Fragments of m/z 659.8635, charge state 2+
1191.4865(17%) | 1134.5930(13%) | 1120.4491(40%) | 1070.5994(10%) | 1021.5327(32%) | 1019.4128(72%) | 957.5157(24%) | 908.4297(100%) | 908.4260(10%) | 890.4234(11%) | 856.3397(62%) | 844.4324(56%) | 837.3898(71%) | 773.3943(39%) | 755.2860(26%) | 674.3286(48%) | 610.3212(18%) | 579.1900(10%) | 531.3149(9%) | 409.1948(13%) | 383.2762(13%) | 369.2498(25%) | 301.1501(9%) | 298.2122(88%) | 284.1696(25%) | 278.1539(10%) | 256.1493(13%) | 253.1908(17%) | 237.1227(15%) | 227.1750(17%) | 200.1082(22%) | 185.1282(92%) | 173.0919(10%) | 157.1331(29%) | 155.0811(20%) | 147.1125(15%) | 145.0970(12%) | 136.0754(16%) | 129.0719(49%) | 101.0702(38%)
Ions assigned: 147.1125 (y1) | 284.1696 (y2) | 674.3286 (y6) | 837.3898 (y7) | 908.4297 (y8) | 1134.5930 (y10) | 185.1282 (b2) | 298.2122 (b3) | 773.3943 (y7-CH4SO) | 844.4324 (y8-CH4SO) | 890.4234 (y8-H2O) | 957.5157 (y9-CH4SO) | 1070.5994 (y10-CH4SO) | 157.1331 (a2) | 227.1750 (internal LL) | 369.2498 (internal ALLA) | 136.0754 (immonium Y)
Top hit: IALLAYGSM[+15.9949]VHK
Est. probability: 99%
Modifications: oxidation on M9
Bond coverage: 7 of 11

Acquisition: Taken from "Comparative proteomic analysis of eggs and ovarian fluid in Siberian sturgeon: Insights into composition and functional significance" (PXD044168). The sample was taken from Acipenser baerii. The protease used was trypsin. Spectra were acquired on Orbitrap Exploris 480.